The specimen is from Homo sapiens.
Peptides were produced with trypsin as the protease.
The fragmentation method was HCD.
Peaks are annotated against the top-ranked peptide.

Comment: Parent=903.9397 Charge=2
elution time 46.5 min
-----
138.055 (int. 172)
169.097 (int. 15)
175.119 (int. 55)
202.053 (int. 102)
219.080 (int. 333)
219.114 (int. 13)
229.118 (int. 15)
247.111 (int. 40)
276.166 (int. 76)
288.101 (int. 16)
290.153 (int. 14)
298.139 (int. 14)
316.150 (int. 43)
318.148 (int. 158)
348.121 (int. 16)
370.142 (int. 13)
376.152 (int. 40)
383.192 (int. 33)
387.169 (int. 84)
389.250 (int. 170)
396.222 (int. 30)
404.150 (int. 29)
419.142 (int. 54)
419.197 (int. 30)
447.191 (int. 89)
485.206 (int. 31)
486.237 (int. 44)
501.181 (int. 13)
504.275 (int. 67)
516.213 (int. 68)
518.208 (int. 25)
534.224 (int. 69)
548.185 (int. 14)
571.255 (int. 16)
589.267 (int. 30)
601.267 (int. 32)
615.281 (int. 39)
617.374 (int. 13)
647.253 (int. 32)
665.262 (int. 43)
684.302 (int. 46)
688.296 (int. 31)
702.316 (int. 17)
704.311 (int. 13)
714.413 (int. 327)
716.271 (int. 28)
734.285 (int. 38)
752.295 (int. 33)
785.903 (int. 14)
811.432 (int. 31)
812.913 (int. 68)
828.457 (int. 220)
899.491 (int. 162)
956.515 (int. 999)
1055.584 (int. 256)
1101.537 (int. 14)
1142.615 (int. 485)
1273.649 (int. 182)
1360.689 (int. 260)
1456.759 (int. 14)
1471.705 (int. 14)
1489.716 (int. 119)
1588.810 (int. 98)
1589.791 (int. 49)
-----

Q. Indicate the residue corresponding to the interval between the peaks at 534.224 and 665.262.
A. gap=131.038; residue=methionine (M); residue mass=131.040

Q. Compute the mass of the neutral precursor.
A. The calculation (m/z − 1.00728) × 2 returns 1805.865 Da.

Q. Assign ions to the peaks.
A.
175.119,y1
276.166,y2
389.250,y3
504.275,y4
714.413,y6
828.457,y7
899.491,y8
956.515,y9
1055.584,y10
1142.615,y11
1273.649,y12
1360.689,y13
1489.716,y14
1588.810,y15
219.080,b2
318.148,b3
447.191,b4
534.224,b5
665.262,b6
752.295,b7
811.432,y7-NH3
1471.705,y14-H2O
785.903,y15-H2O^2
383.192,b4-CH4SO
516.213,b5-H2O
601.267,b6-CH4SO
647.253,b6-H2O
688.296,b7-CH4SO
734.285,b7-H2O
290.153,a3
419.197,a4
219.114,M[+15.9949]V-CO internal
229.118,VE internal
247.111,M[+15.9949]V internal
298.139,VES-H2O internal
316.150,VES internal
348.121,ESM internal
376.152,M[+15.9949]VE internal
396.222,ANPL internal

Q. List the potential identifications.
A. AM[+15.9949]VESMSVGANPLDITR
ID confidence: 0.99
Alternative assignments: n/a

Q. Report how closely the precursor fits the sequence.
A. The calculated m/z comes out at 903.9399, for an error of -0.2 ppm.